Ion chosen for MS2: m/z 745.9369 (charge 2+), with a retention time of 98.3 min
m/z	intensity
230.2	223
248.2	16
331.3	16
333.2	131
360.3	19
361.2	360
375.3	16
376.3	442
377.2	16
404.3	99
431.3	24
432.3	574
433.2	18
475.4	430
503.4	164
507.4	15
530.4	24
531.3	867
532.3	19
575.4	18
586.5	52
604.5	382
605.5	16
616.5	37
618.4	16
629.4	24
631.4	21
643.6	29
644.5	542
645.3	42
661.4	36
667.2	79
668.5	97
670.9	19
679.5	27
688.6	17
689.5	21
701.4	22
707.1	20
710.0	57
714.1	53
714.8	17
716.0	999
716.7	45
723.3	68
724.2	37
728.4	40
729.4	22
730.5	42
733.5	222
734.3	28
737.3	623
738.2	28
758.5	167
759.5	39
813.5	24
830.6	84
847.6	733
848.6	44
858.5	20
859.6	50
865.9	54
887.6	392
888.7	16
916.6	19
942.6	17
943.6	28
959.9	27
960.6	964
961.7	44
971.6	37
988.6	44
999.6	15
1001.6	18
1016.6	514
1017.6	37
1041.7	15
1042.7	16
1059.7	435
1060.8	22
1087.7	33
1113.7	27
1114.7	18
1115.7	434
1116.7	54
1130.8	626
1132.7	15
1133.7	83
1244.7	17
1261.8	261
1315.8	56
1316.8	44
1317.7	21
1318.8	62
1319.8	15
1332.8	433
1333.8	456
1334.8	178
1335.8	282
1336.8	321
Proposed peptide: (tmt)-MAVLNEQ(deam)VK(tmt)
Probability: 99%
Alternative assignments: none in contention
Molecular formula: C60[13C]8H117N13[15N]2O19S
Precursor error: +0.8 ppm
Intensity explained: 68%
Bond coverage: 8 of 8
Species: Homo sapiens
Measured neutral mass: 1489.859 Da
Interpreted peaks:
960.6,y6
531.3,b3
847.6,y5
1130.8,y8
737.3,p-H2O^2
432.3,b2
644.5,b4
1016.6,b7
376.3,y1
1059.7,y7
1115.7,b8
475.4,y2
887.6,b6
604.5,y3
361.2,b1
733.5,y4
758.5,b5
503.4,a3
333.2,a1
404.3,a2
830.6,y5-NH3
1116.7,b8 M+1
586.5,y3-H2O
859.6,a6
961.7,y6 M+1
848.6,y5 M+1
988.6,a7
730.5,a5
645.3,b4 M+1
759.5,b5 M+1
616.5,a4
1017.6,b7 M+1
1087.7,a8
943.6,y6-NH3
734.3,y4 M+1
1113.7,y8-NH3
530.4,y7^2
1060.8,y7 M+1
532.3,b3 M+1
1114.7,y8-NH3 M+1
433.2,b2 M+1
888.7,b6 M+1
377.2,y1 M+1
605.5,y3 M+1

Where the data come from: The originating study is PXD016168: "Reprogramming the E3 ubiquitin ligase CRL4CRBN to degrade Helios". The analysed material came from Homo sapiens. Enzyme used for proteolysis: trypsin. Setup: Orbitrap Fusion Lumos, CID. Expect fragment mass errors of up to 0.5 m/z.